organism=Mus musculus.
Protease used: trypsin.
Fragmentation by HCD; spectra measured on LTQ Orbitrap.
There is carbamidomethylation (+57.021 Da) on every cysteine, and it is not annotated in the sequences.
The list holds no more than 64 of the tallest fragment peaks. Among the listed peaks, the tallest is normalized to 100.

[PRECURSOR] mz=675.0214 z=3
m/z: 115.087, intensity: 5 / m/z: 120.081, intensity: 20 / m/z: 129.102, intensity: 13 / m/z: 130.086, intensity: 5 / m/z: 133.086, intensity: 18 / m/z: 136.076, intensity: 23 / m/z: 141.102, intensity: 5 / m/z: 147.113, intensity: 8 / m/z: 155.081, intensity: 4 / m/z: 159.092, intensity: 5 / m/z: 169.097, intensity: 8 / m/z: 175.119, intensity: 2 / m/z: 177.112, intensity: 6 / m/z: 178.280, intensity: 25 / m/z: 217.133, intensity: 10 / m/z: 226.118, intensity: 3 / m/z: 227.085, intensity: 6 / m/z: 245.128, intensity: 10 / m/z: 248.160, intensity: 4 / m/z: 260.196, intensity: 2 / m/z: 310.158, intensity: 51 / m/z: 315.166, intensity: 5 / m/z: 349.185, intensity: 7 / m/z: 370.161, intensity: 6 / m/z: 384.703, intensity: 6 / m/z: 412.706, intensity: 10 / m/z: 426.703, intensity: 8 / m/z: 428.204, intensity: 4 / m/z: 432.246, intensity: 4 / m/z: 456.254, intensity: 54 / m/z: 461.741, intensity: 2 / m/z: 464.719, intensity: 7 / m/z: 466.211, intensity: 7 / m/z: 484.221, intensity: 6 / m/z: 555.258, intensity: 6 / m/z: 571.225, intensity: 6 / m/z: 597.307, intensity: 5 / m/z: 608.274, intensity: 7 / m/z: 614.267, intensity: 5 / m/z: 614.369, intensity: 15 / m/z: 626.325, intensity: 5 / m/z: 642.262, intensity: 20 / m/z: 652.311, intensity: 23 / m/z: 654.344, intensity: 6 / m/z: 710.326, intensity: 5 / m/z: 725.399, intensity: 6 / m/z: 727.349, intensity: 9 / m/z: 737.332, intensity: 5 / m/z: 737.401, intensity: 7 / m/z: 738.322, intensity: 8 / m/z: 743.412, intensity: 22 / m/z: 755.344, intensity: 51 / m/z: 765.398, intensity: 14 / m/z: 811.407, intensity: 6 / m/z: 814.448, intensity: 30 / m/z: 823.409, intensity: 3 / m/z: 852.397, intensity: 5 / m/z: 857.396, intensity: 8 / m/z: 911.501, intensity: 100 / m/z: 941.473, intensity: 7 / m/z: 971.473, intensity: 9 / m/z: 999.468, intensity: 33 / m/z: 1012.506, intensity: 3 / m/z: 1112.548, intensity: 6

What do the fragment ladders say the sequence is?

The precursor at m/z 675.0214, charge 3+, has a neutral mass of 2022.042 Da.

The y-ion series, read from the C-terminus, with a start of 19.018 (water plus a proton):
y1 147.113: +128.095 = K
y2 260.196: +113.083 = L/I
y3 614.369: +354.173 = K(+226.08)
y4 743.412: +129.043 = E
y5 814.448: +71.036 = A
y6 911.501: +97.053 = P
Step from the final y ion to the whole peptide (MH+): 1111.55 = an unresolved gap

b series, N-terminal residue first, counted from a proton (1.007):
b ion 571.225: +570.218 = an unresolved gap
b ion 642.262: +71.037 = A
b ion 755.344: +113.082 = L/I
b ion 852.397: +97.053 = P
b ion 999.468: +147.071 = F
b ion 1112.548: +113.080 = L/I

Sequence with mass gaps: <570.218>ALPFLPAEK[Biotin]LK. L = Leu or Ile.

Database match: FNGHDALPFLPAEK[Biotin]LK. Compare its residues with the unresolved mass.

The gap of 570.218 is FNGHD, calculated 570.219.
Calculated mass 2022.040 Da; observed 2022.042 Da.

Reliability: probable
Peak assignments:
120.081 → imm F
129.102 → y1-H2O
130.086 → y1-NH3
141.102 → int(PA-CO)
147.113 → y1
169.097 → int(PA)
217.133 → int(PF-CO)
245.128 → int(PF)
260.196 → y2
426.703 → b8²⁺
456.254 → y6²⁺
466.211 → int(EK[Biotin]-H2O)
484.221 → int(EK[Biotin])
555.258 → int(AEK[Biotin])
571.225 → b5
597.307 → int(EK[Biotin]L)
614.267 → a6
614.369 → y3
642.262 → b6
652.311 → int(PAEK[Biotin])
725.399 → y4-H2O
727.349 → a7
737.332 → b7-H2O
738.322 → b7-NH3
743.412 → y4
755.344 → b7
765.398 → int(PAEK[Biotin]L)
814.448 → y5
852.397 → b8
911.501 → y6
971.473 → a9
999.468 → b9
1112.548 → b10